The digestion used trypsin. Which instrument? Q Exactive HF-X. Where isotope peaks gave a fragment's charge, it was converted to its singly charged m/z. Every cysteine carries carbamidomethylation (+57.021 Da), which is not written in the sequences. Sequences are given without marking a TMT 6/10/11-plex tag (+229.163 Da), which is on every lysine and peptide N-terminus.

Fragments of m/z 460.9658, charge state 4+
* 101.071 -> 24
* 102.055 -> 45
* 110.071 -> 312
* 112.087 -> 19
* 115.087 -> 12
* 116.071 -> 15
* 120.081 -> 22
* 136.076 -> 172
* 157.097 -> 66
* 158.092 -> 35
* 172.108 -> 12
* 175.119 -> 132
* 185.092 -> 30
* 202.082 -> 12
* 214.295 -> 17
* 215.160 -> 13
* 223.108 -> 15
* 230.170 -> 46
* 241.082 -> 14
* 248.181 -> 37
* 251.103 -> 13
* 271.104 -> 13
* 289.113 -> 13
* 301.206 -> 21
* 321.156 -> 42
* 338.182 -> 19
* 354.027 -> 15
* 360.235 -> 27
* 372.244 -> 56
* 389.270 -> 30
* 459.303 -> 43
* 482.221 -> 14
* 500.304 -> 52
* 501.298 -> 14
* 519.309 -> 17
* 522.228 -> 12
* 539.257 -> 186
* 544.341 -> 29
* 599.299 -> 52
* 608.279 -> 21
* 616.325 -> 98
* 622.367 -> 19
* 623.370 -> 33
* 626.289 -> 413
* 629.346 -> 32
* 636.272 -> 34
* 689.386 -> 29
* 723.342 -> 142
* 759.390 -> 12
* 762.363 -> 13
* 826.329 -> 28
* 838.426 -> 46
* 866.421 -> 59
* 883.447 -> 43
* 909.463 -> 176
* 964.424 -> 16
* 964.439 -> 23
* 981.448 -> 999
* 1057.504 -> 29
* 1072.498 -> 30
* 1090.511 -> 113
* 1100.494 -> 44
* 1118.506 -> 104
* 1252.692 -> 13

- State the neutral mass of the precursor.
  Taking the proton mass 1.00728 off the m/z and then multiplying by 4 gives 1839.834 Da.

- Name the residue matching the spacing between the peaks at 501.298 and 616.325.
  It works out to 115.027, which fits aspartate (D) (residue mass 115.027).

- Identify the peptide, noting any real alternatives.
  DRDYSDHPSGGSYR
Certainty: 0.99
Competing matches: none

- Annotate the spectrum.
  175.12 is y1, 338.18 is y2, 539.26 is y5, 626.29 is y6, 723.34 is y7, 501.30 is b2, 616.33 is b3, 866.42 is b5, 981.45 is b6, 1118.51 is b7, 608.28 is b8^2+, 158.09 is y1-NH3, 321.16 is y2-NH3, 522.23 is y5-NH3, 599.30 is b3-NH3, 762.36 is b4-NH3, 964.42 is b6-NH3, 482.22 is b6-H2O^2+, 1100.49 is b7-H2O, 838.43 is a5, 1090.51 is a7, 157.10 is int(PS-CO), 185.09 is int(PS), 202.08 is int(SGG), 223.11 is int(YS-CO), 251.10 is int(YS), 289.11 is int(SGGS), 110.07 is H immonium, 112.09 is R-NH3 immonium, 136.08 is Y immonium, 230.17 is whole tag

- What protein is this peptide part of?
  RNA-binding motif protein, X chromosome (RBMX, P38159), residues 269 to 282 (other genes whose proteins hold it: 1).